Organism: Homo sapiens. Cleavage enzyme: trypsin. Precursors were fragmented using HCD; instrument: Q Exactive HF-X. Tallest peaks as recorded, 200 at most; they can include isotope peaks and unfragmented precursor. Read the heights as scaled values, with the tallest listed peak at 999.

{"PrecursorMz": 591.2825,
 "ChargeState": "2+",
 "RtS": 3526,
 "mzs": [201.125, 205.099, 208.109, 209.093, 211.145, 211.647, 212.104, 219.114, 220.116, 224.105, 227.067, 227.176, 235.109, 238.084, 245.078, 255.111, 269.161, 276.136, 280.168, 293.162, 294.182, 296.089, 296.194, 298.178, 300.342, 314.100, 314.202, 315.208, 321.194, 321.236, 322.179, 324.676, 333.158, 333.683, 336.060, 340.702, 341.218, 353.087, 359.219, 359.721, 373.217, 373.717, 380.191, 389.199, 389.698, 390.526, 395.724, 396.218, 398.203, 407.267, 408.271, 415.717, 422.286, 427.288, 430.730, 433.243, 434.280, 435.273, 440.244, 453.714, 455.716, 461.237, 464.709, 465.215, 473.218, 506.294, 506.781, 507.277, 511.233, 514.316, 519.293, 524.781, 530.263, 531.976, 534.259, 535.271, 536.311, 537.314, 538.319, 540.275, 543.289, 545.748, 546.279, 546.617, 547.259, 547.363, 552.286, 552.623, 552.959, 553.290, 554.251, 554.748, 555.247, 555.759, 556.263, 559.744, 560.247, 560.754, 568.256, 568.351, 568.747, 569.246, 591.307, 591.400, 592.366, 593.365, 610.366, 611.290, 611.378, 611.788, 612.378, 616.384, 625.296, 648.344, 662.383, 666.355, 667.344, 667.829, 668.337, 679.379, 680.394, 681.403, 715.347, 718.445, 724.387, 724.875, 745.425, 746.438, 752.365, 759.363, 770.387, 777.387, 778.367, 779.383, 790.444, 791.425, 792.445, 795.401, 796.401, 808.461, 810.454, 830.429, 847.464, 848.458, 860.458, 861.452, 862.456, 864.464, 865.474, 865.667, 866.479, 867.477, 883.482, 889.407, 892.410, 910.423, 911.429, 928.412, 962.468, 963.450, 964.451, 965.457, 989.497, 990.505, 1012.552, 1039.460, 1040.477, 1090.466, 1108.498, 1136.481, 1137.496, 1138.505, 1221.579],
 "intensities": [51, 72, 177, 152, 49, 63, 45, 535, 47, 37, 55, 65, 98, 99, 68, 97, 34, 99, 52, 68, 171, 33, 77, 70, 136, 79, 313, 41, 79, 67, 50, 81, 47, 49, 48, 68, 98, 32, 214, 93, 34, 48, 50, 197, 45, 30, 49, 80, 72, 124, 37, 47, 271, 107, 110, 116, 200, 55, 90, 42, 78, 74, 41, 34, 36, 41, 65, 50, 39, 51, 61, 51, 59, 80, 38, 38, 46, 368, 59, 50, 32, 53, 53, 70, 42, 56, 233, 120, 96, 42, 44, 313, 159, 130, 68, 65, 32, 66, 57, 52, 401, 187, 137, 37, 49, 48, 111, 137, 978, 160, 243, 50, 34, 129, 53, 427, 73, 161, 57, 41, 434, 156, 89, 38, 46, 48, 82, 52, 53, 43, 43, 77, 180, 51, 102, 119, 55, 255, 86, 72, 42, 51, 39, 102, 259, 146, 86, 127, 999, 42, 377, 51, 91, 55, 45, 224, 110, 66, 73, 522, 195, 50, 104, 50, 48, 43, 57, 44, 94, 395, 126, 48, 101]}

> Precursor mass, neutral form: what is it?
1180.550 Da [(m/z − 1.00728) × 2].

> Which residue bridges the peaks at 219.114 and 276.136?
Between the peaks lies a gap of 57.022, matching glycine (G), for which the residue mass is 57.021.

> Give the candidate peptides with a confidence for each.
AFGQS[+79.9663]PSLYK[+4.0251] (prob. 99%)

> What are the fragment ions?
| m/z | ion |
|---|---|
| 219.114 | b2 |
| 220.116 | b2 isotope |
| 276.136 | b3 |
| 280.168 | internal PSL-H2O |
| 296.194 | y2-H2O |
| 298.178 | internal PSL |
| 314.202 | y2 |
| 315.208 | y2 isotope |
| 333.158 | internal FGQ |
| 340.702 | y6-H3PO4++ |
| 353.087 | internal GQS[+79.9663] |
| 427.288 | y3 |
| 433.243 | y8-H3PO4++ |
| 453.714 | y7++ |
| 473.218 | b5-H3PO4 |
| 506.781 | y9-H3PO4++ |
| 514.316 | y4 |
| 547.259 | y9-NH3++ |
| 555.759 | y9++ |
| 556.263 | y9++ isotope |
| 611.378 | y5 |
| 612.378 | y5 isotope |
| 680.394 | y6-H3PO4 |
| 681.403 | y6-H3PO4 isotope |
| 770.387 | b8-H3PO4 |
| 778.367 | y6 |
| 808.461 | y7-H3PO4 |
| 865.474 | y8-H3PO4 |
| 866.479 | y8-H3PO4 isotope |
| 867.477 | y8-H3PO4 2nd isotope |
| 889.407 | y7-NH3 |
| 963.450 | y8 |
| 964.451 | y8 isotope |
| 965.457 | y8 2nd isotope |
| 1012.552 | y9-H3PO4 |

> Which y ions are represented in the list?
y2, y3, y4, y5, y6, y7, y8 and y9.